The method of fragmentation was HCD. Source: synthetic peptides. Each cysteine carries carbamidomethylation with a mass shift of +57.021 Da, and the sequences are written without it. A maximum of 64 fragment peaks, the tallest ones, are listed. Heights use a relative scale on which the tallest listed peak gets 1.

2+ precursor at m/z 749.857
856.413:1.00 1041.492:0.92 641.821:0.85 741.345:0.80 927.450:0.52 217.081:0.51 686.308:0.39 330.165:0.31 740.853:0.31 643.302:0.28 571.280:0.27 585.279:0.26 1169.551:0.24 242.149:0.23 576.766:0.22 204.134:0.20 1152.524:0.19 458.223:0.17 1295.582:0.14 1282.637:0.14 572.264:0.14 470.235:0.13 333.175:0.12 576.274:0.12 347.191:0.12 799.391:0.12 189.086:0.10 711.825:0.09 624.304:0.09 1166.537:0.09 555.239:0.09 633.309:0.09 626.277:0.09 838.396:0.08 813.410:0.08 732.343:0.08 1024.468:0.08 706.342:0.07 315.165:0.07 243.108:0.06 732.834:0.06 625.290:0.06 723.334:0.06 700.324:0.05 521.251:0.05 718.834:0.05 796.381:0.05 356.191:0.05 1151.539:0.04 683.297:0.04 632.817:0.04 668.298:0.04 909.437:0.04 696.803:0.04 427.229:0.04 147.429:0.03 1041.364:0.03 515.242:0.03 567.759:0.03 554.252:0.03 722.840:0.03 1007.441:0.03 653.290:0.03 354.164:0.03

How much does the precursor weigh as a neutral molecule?
1497.699 Da, the result of (m/z minus 1.00728) times 2.

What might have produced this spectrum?
SELQNAGIDTHEGK
Posterior probability: 0.99

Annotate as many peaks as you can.
mz,ion
189.086,a2
204.134,y2
217.081,b2
242.149,int(LQ)
243.108,int(QN)
315.165,y3-H2O
330.165,b3
333.175,y3
356.191,int(LQN)
427.229,int(LQNA)
458.223,b4
470.235,y4
521.251,y10(2+)
554.252,b5-H2O
555.239,b5-NH3
571.280,y5
572.264,b5
576.274,y11-H2O(2+)
576.766,y11-NH3(2+)
585.279,y11(2+)
625.290,b6-H2O
626.277,b6-NH3
632.817,y12-H2O(2+)
633.309,y12-NH3(2+)
641.821,y12(2+)
643.302,b6
668.298,y6-H2O
683.297,b7-NH3
686.308,y6
700.324,b7
706.342,y13(2+)
740.853,precursor-H2O(2+)
741.345,precursor-NH3(2+)
796.381,b8-NH3
799.391,y7
813.410,b8
838.396,y8-H2O
856.413,y8
909.437,y9-H2O
927.450,y9
1024.468,y10-NH3
1041.492,y10
1151.539,y11-H2O
1152.524,y11-NH3
1166.537,b11
1169.551,y11
1282.637,y12
1295.582,b12

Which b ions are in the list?
b2, b3, b4, b5, b6, b7, b8, b11 and b12.